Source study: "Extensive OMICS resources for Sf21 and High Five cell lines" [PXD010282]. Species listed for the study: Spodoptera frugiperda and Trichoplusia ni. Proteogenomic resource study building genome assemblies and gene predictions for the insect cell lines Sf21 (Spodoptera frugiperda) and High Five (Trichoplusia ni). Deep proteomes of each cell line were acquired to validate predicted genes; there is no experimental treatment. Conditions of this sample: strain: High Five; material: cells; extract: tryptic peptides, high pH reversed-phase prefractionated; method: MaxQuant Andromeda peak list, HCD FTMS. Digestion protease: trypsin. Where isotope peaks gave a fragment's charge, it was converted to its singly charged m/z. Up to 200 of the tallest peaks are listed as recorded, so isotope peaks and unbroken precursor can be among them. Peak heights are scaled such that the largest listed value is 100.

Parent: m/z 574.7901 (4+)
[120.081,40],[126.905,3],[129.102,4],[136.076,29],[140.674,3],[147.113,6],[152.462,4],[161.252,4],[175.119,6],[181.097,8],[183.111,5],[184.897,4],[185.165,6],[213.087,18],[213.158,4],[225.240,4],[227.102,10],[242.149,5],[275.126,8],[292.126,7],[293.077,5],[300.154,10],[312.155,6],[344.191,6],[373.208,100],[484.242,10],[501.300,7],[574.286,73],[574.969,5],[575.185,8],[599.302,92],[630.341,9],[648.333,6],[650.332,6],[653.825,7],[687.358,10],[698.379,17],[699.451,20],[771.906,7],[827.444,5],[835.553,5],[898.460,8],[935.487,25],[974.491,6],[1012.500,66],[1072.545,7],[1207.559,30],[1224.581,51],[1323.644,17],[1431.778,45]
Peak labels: 147.113 y1 | 373.208 y3 | 599.302 y5 | 300.154 y5++ | 698.379 y6 | 275.126 b2 | 501.300 b4 | 630.341 b5 | 687.358 b6 | 898.460 b8 | 1012.500 b9 | 1224.581 b11 | 1323.644 b12 | 129.102 y1-H2O | 484.242 y4-H2O | 242.149 b4-H2O++ | 1207.559 b11-NH3 | 653.825 b12-NH3++ | 213.087 internal PD | 227.102 internal PE | 312.155 internal PDV | 120.081 immonium F
Ranked matches:
1. HHIIEGPNNPDVFQVPEPEK	99%
Modified residues: none
Calculated monoisotopic mass: 2295.1284 Da
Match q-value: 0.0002
Residues whose order the peaks leave open: P7-N8, P10-D11, F13-Q14, P16-E17, P18-E19